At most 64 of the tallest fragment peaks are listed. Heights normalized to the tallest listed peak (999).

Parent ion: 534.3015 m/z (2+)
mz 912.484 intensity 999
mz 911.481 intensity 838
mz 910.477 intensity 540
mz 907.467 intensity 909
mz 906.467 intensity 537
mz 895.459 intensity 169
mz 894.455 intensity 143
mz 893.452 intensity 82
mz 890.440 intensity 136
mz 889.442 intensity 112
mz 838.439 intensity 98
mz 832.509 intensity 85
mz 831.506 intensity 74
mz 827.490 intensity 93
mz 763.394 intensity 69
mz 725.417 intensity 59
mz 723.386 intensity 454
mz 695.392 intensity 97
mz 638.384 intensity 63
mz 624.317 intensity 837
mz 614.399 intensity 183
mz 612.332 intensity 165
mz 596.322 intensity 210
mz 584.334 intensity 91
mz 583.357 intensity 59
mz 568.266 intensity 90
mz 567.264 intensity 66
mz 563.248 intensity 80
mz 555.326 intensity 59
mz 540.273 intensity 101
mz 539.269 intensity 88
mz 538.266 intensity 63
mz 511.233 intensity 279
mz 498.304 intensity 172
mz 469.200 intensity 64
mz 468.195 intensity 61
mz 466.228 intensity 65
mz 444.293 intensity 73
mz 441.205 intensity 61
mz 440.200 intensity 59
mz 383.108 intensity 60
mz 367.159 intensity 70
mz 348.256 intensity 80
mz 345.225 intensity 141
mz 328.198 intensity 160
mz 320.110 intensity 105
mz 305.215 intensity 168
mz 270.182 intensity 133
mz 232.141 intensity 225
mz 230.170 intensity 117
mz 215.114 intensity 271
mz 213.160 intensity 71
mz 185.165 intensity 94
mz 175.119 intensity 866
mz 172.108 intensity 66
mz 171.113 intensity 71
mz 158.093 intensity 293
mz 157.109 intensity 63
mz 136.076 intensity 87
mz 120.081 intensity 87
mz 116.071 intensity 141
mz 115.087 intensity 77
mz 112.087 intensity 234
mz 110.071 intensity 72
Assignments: imm R-NH3 (112.087) | y1-H2O (157.109) | y1-NH3 (158.093) | y1 (175.119) | y2-NH3 (215.114) | y2 (232.141) | int GLV (270.182) | whole tag (305.215) | y3-NH3 (328.198) | y3 (345.225) | y4 (444.293) | b2 (511.233) | a3 (596.322) | y6 (614.399) | b3 (624.317) | a4 (695.392) | b4 (723.386)
Likeliest peptide: (tmtpro)-C(mmts)GLVIGR
Reliability: 0.99
Molecular formula: C39[13C]7H83N11[15N]2O11S2
Intensity explained: 38%
Backbone bonds with an ion: 6 of 6
Organism: Homo sapiens
Neutral mass: 1066.588 Da

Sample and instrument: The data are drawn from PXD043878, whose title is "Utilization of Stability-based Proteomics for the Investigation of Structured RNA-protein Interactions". Species of origin: Homo sapiens. Conditions of this sample: strain: LNCaP; material: nuclear lysate. The proteins underwent trypsin digestion. Which instrument and fragmentation? Orbitrap Exploris 480 and HCD.